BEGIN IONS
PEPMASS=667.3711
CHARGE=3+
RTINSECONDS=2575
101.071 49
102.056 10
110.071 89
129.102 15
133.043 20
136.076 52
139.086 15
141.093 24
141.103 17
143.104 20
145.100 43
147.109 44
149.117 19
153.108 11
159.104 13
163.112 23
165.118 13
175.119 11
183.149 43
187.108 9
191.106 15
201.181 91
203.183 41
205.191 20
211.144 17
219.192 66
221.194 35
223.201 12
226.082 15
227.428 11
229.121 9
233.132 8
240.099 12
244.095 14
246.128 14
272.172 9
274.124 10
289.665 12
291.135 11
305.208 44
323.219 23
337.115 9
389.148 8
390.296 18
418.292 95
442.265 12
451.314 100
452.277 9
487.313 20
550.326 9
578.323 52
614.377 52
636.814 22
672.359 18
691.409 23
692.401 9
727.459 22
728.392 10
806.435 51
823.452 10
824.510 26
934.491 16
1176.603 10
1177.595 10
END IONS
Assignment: (itraq8)-IC(cam)LDQQNPLYK(itraq8) (very high)
Formula: C75[13C]14H146N22[15N]2O25S
Calculated mass: 1999.1022 Da
Bond coverage: 9 of 10
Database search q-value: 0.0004
Order not shown by the fragments: Q6-N7
Ions assigned:
mz,ion
451.314,y1
614.377,y2
727.459,y3
824.510,y4
418.292,b1
578.323,b2
691.409,b3
806.435,b4
934.491,b5
1176.603,b7
390.296,a1
550.326,a2
389.148,int C(cam)LD
101.071,Imm-Q
133.043,Imm-C(cam)
136.076,Imm-Y
305.208,cleaved tag

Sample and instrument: Source organism: Capra hircus. Sample conditions: strain: Anhui white goat; material: ovary; itraq mix: prepubertal and pubertal ovaries. Digestion enzyme: trypsin. What were the spectra measured on? Q Exactive HF.